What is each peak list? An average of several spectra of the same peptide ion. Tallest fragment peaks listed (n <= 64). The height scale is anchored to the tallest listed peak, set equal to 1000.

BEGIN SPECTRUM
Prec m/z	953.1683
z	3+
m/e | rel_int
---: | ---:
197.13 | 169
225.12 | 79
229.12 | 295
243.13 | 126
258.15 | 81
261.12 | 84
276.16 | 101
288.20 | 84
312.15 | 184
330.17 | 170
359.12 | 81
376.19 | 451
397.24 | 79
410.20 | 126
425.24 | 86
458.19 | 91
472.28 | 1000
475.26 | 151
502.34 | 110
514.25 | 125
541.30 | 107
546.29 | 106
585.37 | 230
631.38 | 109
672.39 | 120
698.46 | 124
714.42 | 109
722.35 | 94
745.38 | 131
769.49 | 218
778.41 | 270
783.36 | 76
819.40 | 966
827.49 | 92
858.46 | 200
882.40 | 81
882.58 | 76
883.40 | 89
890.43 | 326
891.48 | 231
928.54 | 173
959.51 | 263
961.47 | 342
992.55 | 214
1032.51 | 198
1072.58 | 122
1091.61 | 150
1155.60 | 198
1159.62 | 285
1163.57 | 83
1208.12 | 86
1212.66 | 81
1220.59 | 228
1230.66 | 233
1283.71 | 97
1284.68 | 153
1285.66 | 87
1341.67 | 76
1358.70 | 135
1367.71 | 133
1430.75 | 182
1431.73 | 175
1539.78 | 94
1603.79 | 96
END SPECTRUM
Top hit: ELSINDEVIKLTAFEYTIM[Oxidation]ETLIR (firm)
Modified residues: oxidation on M19
Formula: C128H209N29O42S
Intensity explained: 33%
Species: Escherichia coli
Peak assignments: {"778.41": "y6", "891.48": "y7", "1220.59": "b21-NH3++", "992.55": "y8", "1155.60": "y9", "312.15": "b3-H2O", "1431.73": "y11", "928.54": "y8-CH4SO", "330.17": "b3", "1284.68": "y10", "1091.61": "y9-CH4SO", "1367.71": "y11-CH4SO", "243.13": "b2", "502.34": "y4", "714.42": "y6-CH4SO", "631.38": "y5", "1603.79": "y13", "827.49": "y7-CH4SO", "458.19": "internal NDEV", "883.40": "b8-NH3", "1285.66": "b22++", "425.24": "b4-H2O", "1208.12": "y20++", "288.20": "y2", "359.12": "internal NDE", "882.40": "b8-H2O", "225.12": "b2-H2O", "783.36": "b7-H2O"}

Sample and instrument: The sample was obtained from Escherichia coli. The fragments were produced by HCD.